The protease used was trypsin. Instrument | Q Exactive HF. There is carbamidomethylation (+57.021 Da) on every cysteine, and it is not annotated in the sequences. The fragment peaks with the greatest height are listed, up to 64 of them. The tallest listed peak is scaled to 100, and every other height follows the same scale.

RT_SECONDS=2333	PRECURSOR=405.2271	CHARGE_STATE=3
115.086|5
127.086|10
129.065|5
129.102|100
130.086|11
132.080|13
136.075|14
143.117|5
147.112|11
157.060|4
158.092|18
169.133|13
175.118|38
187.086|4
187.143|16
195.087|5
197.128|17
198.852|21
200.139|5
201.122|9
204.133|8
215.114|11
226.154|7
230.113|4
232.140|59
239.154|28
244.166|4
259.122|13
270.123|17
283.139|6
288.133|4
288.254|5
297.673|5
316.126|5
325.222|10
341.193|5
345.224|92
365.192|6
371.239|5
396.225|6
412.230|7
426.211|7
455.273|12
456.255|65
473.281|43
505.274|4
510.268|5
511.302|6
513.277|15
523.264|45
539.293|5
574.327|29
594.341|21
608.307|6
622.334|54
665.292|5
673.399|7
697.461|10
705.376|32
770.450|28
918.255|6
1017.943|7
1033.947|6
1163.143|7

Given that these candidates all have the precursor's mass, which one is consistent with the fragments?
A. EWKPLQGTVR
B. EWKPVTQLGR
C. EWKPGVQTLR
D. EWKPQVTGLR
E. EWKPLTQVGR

It is B, EWKPVTQLGR. Matched b and y ions stand at 4 for A, 8 for B, 4 for C, 5 for D and 5 for E.

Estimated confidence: firm
Fragment matches:
y1+ +R	175.118
y2+ +G	232.140
y3+ +L	345.224
y4+ +Q	473.281
y5+ +T	574.327
y6+ +V	673.399
y7+ +P	770.450
b2+ +EW	316.126
y1-NH3+	158.092
y2-NH3+	215.114
y4-H2O+	455.273
y4-NH3+	456.255
b3-H2O+	426.211
b4-H2O+	523.264
b5-H2O+	622.334
a2+	288.133
internal PV-CO	169.133
internal PV	197.128
internal VT	201.122
internal KP	226.154
internal TQ	230.113
internal KPV	325.222
internal WKP	412.230
internal WKPV	511.302